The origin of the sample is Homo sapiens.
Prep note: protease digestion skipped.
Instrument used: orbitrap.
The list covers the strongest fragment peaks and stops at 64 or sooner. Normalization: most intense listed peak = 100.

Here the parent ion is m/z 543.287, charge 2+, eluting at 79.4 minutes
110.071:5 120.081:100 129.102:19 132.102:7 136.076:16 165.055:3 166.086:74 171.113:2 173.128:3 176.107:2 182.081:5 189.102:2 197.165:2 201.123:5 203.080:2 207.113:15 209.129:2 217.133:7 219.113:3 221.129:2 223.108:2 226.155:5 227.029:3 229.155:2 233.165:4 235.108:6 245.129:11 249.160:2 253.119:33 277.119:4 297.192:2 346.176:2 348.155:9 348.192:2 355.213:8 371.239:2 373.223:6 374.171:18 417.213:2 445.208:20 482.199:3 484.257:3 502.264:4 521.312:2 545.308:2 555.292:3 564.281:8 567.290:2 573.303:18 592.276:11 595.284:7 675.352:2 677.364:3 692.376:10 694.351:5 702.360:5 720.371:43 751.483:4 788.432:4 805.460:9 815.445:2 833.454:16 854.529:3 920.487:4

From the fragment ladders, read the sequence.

Charge 2+ and m/z 543.287 put the neutral mass of the precursor at 1084.559 Da.

b series, N-terminal residue first, counted from a proton (1.007):
b2 226.155: +225.148 = tentatively K + P, order unknown
b3 373.223: +147.068 = F
b4 502.264: +129.041 = E
b5 573.303: +71.039 = A
b6 720.371: +147.068 = F
b7 833.454: +113.083 = L/I
b8 920.487: +87.033 = S
The whole peptide (MH+ - H2O) lies 147.07 above the last b ion, matching F

What the steps support is [225.148 Da]FEAFLSF; they leave the rest open. L = Leu or Ile.

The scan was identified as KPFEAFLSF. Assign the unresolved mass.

KP accounts for the 225.148 gap (calc. 225.148).
The peptide's calculated mass is 1084.559 Da.

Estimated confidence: 0.99
Peak identities:
  166.086 y1+
  253.119 y2+
  226.155 b2+
  373.223 b3+
  502.264 b4+
  573.303 b5+
  720.371 b6+
  833.454 b7+
  920.487 b8+
  235.108 y2-H2O+
  348.192 y3-H2O+
  209.129 b2-NH3+
  355.213 b3-H2O+
  484.257 b4-H2O+
  555.292 b5-H2O+
  702.360 b6-H2O+
  815.445 b7-H2O+
  545.308 a5+
  692.376 a6+
  805.460 a7+
  173.128 internal LS-CO
  201.123 internal LS
  217.133 internal PF-CO
  219.113 internal AF
  245.129 internal PF
  277.119 internal FE
  348.155 internal FEA
  374.171 internal PFE
  445.208 internal PFEA
  592.276 internal PFEAF
  120.081 imm F